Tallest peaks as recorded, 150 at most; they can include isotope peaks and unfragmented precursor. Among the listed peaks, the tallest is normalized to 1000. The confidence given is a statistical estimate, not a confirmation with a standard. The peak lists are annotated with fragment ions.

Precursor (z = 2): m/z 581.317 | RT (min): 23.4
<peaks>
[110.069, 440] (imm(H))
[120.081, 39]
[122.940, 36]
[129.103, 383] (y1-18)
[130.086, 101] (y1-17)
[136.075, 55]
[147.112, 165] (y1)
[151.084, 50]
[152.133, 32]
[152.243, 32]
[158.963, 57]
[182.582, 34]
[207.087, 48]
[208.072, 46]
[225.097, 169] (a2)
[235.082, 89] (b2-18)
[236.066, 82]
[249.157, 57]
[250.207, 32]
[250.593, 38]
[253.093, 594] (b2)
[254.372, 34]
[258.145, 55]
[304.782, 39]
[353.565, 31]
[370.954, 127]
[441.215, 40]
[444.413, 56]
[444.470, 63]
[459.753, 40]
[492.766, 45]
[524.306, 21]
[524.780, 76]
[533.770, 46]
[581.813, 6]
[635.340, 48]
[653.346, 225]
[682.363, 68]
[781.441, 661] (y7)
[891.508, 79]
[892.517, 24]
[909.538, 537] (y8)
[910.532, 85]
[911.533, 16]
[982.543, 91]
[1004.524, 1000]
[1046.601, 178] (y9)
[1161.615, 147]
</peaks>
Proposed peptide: DHKVTVALEK and a sodium ion in place of a proton (+21.982 Da), position not fixed by the fragments
Probability correct: 90%
Runners-up: none close
Protein: Putative peptidase (ygeY, A0A0B7GUD4) | Residues: 343-352 | Neutral mass: 1160.619 Da

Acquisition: Sample details: material: cell pellet. Protease for the digest: trypsin. Note that the instrument was Q Exactive.